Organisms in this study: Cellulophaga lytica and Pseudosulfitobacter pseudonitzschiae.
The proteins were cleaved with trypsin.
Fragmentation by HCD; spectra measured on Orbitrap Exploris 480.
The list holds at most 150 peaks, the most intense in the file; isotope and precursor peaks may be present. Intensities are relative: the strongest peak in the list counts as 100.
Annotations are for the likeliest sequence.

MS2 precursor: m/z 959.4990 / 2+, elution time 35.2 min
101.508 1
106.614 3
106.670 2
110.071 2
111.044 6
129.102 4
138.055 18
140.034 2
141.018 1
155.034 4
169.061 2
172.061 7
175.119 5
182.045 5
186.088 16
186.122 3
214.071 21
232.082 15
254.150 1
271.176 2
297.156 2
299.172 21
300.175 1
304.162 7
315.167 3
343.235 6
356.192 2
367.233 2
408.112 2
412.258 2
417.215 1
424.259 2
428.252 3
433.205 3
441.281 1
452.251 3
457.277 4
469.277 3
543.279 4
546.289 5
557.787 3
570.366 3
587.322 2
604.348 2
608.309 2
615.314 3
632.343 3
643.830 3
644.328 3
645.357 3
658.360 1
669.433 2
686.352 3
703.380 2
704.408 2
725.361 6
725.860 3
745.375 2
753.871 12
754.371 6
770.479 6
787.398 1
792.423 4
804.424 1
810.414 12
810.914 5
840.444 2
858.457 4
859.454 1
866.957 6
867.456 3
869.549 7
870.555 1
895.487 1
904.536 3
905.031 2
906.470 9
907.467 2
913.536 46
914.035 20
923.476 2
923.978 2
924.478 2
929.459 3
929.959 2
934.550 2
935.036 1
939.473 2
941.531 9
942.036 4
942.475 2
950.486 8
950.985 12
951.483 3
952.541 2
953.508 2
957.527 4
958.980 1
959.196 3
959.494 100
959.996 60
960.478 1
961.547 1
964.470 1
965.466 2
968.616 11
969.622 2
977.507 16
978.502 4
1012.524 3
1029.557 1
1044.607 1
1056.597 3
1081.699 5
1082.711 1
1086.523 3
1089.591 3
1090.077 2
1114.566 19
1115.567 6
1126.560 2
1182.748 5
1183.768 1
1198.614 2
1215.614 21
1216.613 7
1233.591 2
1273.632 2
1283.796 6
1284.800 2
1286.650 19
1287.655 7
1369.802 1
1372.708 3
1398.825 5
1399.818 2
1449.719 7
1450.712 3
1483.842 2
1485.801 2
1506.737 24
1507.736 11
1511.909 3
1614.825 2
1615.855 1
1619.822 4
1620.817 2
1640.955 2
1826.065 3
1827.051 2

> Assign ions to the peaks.
110.071 -> H immonium, 169.061 -> b2-17, 175.119 -> y1, 186.088 -> b2, 271.176 -> a3, 299.172 -> b3, 300.175 -> b3 M+1, 304.162 -> y2, 412.258 -> b4, 433.205 -> y3, 441.281 -> a5, 452.251 -> b5-17, 469.277 -> b5, 546.289 -> y4, 557.787 -> y9(2+), 604.348 -> a6, 608.309 -> y10(2+), 615.314 -> b6-17, 632.343 -> b6, 643.830 -> y11(2+), 644.328 -> y11(2+) M+1, 645.357 -> y5, 686.352 -> b7-17, 703.380 -> b7, 725.361 -> y12(2+), 725.860 -> y12(2+) M+1, 753.871 -> y13(2+), 754.371 -> y13(2+) M+1, 787.398 -> b8-17, 792.423 -> y6, 804.424 -> b8, 810.414 -> y14(2+), 810.914 -> y14(2+) M+1, 866.957 -> y15(2+), 867.456 -> y15(2+) M+1, 906.470 -> y7, 907.467 -> y7 M+1, 923.476 -> b9-18, 924.478 -> b9-18 M+1, 950.486 -> p-18(2+), 950.985 -> p-17(2+), 951.483 -> p-17(2+) M+1, 959.494 -> p(2+), 959.996 -> p(2+) M+1, 977.507 -> y8, 978.502 -> y8 M+1, 1012.524 -> b10, 1114.566 -> y9, 1115.567 -> y9 M+1, 1126.560 -> b11, 1215.614 -> y10, 1216.613 -> y10 M+1, 1273.632 -> b12, 1286.650 -> y11, 1287.655 -> y11 M+1, 1372.708 -> b13, 1449.719 -> y12, 1450.712 -> y12 M+1, 1506.737 -> y13, 1507.736 -> y13 M+1, 1614.825 -> b15, 1619.822 -> y14, 1620.817 -> y14 M+1

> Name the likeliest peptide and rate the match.
#1 ANLLGYATHANFVLEER (confident)

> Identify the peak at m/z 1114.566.
The ion y9 accounts for m/z 1114.566: the last 9 residues (HANFVLEER), charge 1+.

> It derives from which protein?
Oligopeptidase A (Celly_2107, F0REF3, Cellulophaga lytica), residues 265 to 281.

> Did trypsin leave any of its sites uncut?
None present.

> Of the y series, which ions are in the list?
y1, y2, y3, y4, y5, y6, y7, y8, y9, y10, y11, y12, y13, y14 and y15.